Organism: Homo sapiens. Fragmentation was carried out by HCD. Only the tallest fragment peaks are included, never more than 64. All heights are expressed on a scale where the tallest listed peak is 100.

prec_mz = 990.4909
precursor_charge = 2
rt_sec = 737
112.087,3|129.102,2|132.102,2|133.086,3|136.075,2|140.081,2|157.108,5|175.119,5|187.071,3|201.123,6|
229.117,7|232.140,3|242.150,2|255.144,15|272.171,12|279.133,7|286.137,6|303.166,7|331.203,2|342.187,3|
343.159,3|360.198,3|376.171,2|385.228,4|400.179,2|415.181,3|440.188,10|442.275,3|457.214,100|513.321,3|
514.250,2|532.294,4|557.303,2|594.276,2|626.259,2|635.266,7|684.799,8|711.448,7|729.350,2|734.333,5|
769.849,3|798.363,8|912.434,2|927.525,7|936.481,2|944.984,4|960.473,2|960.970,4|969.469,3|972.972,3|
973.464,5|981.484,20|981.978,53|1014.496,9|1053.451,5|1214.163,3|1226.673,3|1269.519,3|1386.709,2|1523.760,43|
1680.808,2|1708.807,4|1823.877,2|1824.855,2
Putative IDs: {"RGQDHC(cam)GIESEVVAGIPR": "near certain"}
Modifications: carbamidomethylation on C6; Chemical formula: C81H134N28O28S; Calculated monoisotopic mass: 1978.9643 Da; Mass error: +1.5 ppm; Share of listed intensity explained: 77%; Protein: Cathepsin B (CTSB, P07858); Location: 314-331; Species: Homo sapiens; Measured neutral mass: 1978.967 Da
Peak annotations: 112.087 (imm. R-NH3); 157.108 (y_1-H2O); 175.119 (y_1); 201.123 (internal-EV-CO); 229.117 (internal-EV); 242.150 (internal-AGI); 255.144 (y_2-NH3); 272.171 (y_2); 342.187 (b_3); 440.188 (b_4-NH3); 442.275 (y_4); 457.214 (b_4); 594.276 (b_5); 626.259 (b_11-H2O^2+); 635.266 (b_11^2+); 684.799 (b_12^2+); 711.448 (y_7); 734.333 (b_13^2+); 769.849 (b_14^2+); 798.363 (b_15^2+); 912.434 (y_17^2+); 927.525 (y_9); 981.484 (precursor-H2O^2+); 981.978 (precursor-NH3^2+); 1053.451 (b_9); 1226.673 (y_12); 1269.519 (b_11); 1386.709 (y_13); 1523.760 (y_14); 1680.808 (a_16); 1708.807 (b_16); 1823.877 (y_17)